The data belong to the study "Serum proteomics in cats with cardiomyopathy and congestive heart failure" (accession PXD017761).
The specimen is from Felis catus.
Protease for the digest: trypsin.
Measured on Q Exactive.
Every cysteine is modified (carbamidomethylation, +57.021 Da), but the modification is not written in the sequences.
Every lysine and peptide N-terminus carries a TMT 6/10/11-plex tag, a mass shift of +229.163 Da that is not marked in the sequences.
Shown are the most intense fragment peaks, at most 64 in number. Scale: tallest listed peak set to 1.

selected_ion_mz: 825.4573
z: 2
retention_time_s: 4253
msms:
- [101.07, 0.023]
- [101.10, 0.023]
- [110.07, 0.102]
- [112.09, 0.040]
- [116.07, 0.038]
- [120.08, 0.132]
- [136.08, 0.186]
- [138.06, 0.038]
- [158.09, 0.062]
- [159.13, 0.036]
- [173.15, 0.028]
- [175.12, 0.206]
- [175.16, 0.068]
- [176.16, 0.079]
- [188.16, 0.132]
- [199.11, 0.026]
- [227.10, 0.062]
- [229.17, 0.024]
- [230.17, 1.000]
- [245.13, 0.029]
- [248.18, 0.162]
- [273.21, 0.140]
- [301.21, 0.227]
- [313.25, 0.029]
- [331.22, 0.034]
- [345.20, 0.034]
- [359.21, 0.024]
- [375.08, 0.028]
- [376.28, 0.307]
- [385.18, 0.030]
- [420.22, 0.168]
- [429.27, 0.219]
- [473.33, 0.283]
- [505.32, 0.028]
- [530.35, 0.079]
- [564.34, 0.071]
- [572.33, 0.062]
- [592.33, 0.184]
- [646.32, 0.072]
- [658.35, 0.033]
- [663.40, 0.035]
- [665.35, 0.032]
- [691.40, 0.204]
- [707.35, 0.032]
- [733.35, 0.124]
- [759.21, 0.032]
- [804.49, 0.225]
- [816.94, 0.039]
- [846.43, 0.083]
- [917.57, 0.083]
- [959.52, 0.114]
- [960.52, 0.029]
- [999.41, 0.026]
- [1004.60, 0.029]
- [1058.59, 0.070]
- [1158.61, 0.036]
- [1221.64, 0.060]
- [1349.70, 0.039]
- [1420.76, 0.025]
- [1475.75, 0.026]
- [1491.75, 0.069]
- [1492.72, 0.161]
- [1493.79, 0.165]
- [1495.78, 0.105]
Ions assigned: intact tag 230.17, b1 301.21, b5 804.49, b2 429.27, y1 175.12, b4 691.40, imm. Y 136.08, b3 592.33, y4 420.22, a1 273.21, y7 733.35, y9 959.52, y8 846.43, b6 917.57, y6 646.32, y10 1058.59, int(PE) 227.10, y1-NH3 158.09, y11 1221.64, imm. R-NH3 112.09, prec-NH3++ 816.94, y12 1349.70, a4 663.40, int(SPEA) 385.18, y2-NH3 245.13, b7 1004.60, int(PE-CO) 199.11, imm. Q 101.07
Interpretation: AQYVLISPEASSR
Probability: 0.99
Modified residues: only the fixed ones; Mass error: +0.8 ppm; Bonds covered: 9 of 12; From protein: Phosphatidylinositol-glycan-specific phospholipase D (GPLD1, A0ABI7ZE68); Position in protein: 786-798; Species: Felis catus; Measured neutral mass: 1648.900 Da; Order taken from the database: P8-E9, A10-S12